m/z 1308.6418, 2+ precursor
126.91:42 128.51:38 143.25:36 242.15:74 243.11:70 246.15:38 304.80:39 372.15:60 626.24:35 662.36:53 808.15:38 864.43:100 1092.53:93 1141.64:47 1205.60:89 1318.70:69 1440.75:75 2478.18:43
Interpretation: IENQEGVDNIDAILEVSDGLM[+15.9949]VAR
Confidence: 90%
PTMs: oxidation on M21
Formula: C109H182N30O42S
Error: -2.2 ppm
Matched intensity: 55%
Bond coverage: 6 of 23
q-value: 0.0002
From protein: Pyruvate kinase (pyk, P80885)
Protein positions: 221-244
Order taken from the database: I1-A12, E15-V16, S17-D18, G19-V22, A23-R24
What each peak is:
126.91 42 ?
128.51 38 ?
143.25 36 ?
242.15 74 ?
243.11 70 internal-NQ
246.15 38 y2
304.80 39 ?
372.15 60 internal-ENQ
626.24 35 ?
662.36 53 y6
808.15 38 ?
864.43 100 y8
1092.53 93 y10
1141.64 47 ?
1205.60 89 y11
1318.70 69 y12
1440.75 75 ?
2478.18 43 ?

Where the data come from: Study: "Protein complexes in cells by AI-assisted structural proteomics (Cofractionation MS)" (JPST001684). organism=Bacillus subtilis subsp. subtilis str. 168. Conditions of this sample: strain: 168. Proteins were cut into peptides with trypsin. The instrument used was Q Exactive.